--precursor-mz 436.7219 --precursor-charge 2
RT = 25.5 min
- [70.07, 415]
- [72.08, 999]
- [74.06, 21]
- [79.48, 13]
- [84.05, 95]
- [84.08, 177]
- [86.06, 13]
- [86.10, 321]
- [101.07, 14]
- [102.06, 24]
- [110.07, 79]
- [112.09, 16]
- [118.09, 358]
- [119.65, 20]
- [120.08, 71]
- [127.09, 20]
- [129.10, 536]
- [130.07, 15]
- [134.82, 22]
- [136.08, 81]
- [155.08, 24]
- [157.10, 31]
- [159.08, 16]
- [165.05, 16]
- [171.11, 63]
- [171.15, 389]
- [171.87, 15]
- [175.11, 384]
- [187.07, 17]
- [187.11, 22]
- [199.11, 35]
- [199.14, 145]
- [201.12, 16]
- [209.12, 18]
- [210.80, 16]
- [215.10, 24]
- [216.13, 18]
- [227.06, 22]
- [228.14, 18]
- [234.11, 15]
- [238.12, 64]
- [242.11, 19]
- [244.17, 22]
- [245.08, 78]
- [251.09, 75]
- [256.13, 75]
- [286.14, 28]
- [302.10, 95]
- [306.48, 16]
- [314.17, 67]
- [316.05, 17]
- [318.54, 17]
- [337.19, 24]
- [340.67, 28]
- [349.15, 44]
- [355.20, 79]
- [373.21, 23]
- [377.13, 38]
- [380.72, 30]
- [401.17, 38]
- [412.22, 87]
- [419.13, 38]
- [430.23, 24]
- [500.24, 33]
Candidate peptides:
  VVDEGPTGV: secure
Modifications: none
Chemical formula: C37H61N9O15
Calculated monoisotopic mass: 871.4287 Da
Explained intensity: 66%
Bonds covered: 6 of 8
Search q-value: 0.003
Organism: Homo sapiens
Peaks accounted for: 118.09 y1+; 175.11 y2+; 373.21 y4+; 430.23 y5+; 199.14 b2+; 314.17 b3+; 500.24 b5+; 157.10 y2-H2O+; 355.20 y4-H2O+; 412.22 y5-H2O+; 171.15 a2+; 127.09 internal GP-CO; 155.08 internal GP; 159.08 internal TG; 171.11 internal PT-CO; 187.07 internal EG; 187.11 internal VD-CO; 199.11 internal PT; 215.10 internal VD; 238.12 internal GPT-H2O; 245.08 internal DE; 256.13 internal GPT; 302.10 internal DEG; 401.17 internal VDEG; 70.07 P immonium; 72.08 V immonium; 74.06 T immonium; 84.05 E-H2O immonium; 102.06 E immonium

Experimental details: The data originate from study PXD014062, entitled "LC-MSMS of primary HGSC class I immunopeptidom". The sample comes from Homo sapiens. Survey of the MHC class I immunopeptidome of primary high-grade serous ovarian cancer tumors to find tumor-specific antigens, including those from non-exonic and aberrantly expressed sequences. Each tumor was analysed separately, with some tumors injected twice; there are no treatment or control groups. Peptides analyzed as is, no protease digest. Tandem mass spectra were obtained on Q Exactive HF.